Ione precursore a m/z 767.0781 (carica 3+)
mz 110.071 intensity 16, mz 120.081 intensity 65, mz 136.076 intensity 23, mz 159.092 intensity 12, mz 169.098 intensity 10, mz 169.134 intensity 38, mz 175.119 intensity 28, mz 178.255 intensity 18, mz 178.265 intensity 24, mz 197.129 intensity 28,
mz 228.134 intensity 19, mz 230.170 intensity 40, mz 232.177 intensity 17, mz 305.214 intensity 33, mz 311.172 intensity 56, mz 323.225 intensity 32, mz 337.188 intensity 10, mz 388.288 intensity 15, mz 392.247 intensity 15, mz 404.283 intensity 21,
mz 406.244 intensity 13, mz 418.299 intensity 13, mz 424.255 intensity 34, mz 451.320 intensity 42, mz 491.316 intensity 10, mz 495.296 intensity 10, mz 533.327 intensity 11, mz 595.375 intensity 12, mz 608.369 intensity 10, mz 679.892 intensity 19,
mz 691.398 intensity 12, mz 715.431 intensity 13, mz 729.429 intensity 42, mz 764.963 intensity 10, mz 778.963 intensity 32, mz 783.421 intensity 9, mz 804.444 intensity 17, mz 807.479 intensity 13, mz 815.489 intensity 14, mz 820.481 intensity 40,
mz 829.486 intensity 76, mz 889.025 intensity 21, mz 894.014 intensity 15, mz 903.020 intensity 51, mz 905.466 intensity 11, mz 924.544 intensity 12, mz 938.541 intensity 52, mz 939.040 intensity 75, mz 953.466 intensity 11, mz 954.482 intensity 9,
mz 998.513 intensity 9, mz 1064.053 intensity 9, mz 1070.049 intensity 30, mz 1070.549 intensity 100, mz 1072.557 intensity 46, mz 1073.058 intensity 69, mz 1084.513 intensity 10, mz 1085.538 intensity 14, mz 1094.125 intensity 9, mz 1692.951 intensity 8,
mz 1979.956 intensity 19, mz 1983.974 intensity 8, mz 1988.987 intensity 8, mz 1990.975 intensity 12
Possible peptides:
1. (tmtpro)-SVYEK(tmtpro)MFNWMVTR (high, 90%)
Modified residues: a TMTpro tag on the N-terminus and a TMTpro tag on K5
Chemical formula: C93[13C]14H165N21[15N]4O26S2
Intensity explained: 15%
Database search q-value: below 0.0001
Neutral mass: 2298.212 Da
Residues the ladder does not order: Y3-E4, F7-N8, W9-T12
Fragment ions:
mz 110.071 intensity 16 [n/a], mz 120.081 intensity 65 [immonium F], mz 136.076 intensity 23 [immonium Y], mz 159.092 intensity 12 [immonium W], mz 169.098 intensity 10 [n/a], mz 169.134 intensity 38 [n/a], mz 175.119 intensity 28 [y1], mz 178.255 intensity 18 [n/a], mz 178.265 intensity 24 [n/a], mz 197.129 intensity 28 [n/a],
mz 228.134 intensity 19 [n/a], mz 230.170 intensity 40 [n/a], mz 232.177 intensity 17 [n/a], mz 305.214 intensity 33 [intact tag], mz 311.172 intensity 56 [n/a], mz 323.225 intensity 32 [n/a], mz 337.188 intensity 10 [n/a], mz 388.288 intensity 15 [n/a], mz 392.247 intensity 15 [b1], mz 404.283 intensity 21 [n/a],
mz 406.244 intensity 13 [n/a], mz 418.299 intensity 13 [n/a], mz 424.255 intensity 34 [n/a], mz 451.320 intensity 42 [n/a], mz 491.316 intensity 10 [b2], mz 495.296 intensity 10 [n/a], mz 533.327 intensity 11 [n/a], mz 595.375 intensity 12 [n/a], mz 608.369 intensity 10 [b5(2+)], mz 679.892 intensity 19 [n/a],
mz 691.398 intensity 12 [n/a], mz 715.431 intensity 13 [n/a], mz 729.429 intensity 42 [n/a], mz 764.963 intensity 10 [n/a], mz 778.963 intensity 32 [n/a], mz 783.421 intensity 9 [b4], mz 804.444 intensity 17 [b8(2+)], mz 807.479 intensity 13 [n/a], mz 815.489 intensity 14 [n/a], mz 820.481 intensity 40 [n/a],
mz 829.486 intensity 76 [n/a], mz 889.025 intensity 21 [n/a], mz 894.014 intensity 15 [n/a], mz 903.020 intensity 51 [n/a], mz 905.466 intensity 11 [n/a], mz 924.544 intensity 12 [n/a], mz 938.541 intensity 52 [n/a], mz 939.040 intensity 75 [n/a], mz 953.466 intensity 11 [y7], mz 954.482 intensity 9 [n/a],
mz 998.513 intensity 9 [n/a], mz 1064.053 intensity 9 [n/a], mz 1070.049 intensity 30 [n/a], mz 1070.549 intensity 100 [n/a], mz 1072.557 intensity 46 [n/a], mz 1073.058 intensity 69 [n/a], mz 1084.513 intensity 10 [y8], mz 1085.538 intensity 14 [n/a], mz 1094.125 intensity 9 [n/a], mz 1692.951 intensity 8 [n/a],
mz 1979.956 intensity 19 [n/a], mz 1983.974 intensity 8 [n/a], mz 1988.987 intensity 8 [n/a], mz 1990.975 intensity 12 [n/a]

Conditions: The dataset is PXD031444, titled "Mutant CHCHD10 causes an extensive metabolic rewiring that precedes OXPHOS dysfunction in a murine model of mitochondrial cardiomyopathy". Species: Mus musculus. Sample details: material: heart. Protein digestion was performed with trypsin. Setup: Orbitrap Fusion Lumos, HCD.